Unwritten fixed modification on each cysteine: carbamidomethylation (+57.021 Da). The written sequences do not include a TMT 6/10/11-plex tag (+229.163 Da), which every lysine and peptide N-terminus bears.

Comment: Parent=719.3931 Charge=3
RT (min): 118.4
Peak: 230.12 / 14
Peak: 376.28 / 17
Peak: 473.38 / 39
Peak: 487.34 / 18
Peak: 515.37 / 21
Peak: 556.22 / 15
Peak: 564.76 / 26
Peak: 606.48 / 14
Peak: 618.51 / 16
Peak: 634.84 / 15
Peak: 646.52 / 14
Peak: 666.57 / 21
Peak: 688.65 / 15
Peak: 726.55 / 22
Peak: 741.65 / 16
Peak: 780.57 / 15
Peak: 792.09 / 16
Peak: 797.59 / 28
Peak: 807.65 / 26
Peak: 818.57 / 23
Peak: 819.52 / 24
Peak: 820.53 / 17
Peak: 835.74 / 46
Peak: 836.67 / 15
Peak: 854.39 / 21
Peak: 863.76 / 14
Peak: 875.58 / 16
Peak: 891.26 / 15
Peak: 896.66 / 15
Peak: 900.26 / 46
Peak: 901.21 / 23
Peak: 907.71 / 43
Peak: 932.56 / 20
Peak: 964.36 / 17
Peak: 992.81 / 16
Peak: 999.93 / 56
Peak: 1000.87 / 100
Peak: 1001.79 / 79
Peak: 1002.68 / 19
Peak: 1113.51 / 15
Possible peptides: {"QESTSTSYFVAPRPK": "99%"}
Mods: only the fixed ones; Elemental formula: C91[13C]8H156N22[15N]2O29; Mass error: -4.8 ppm; Explained intensity: 31%; Backbone bonds with an ion: 10 of 14; Observed mass: 2155.157 Da
Matched peaks: y1+ 376.28, y2+ 473.38, b2+ 487.34, y4+ 726.55, y11++ 741.65, y5-NH3+ 780.57, y12++ 792.09, y5+ 797.59, y13++ 835.74, b14++ or y14-H2O++ 891.26, y6+ 896.66, y14++ 900.26, b8+ 1113.51

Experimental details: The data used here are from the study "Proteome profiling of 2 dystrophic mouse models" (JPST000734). The sample analysed here came from Mus musculus. Experimental condition: strain: C57BL/6 background; material: tibialis anterior muscle; health: mixed: healthy and Duchenne muscular dystrophy models; time: 16 weeks of age; multiplexed genotypes: wild type, mdx, mdx52 (3 mice each). Digestion enzyme: trypsin. Acquired on Q Exactive with CID. Fragments were measured at unit resolution, so match them within 0.5 m/z.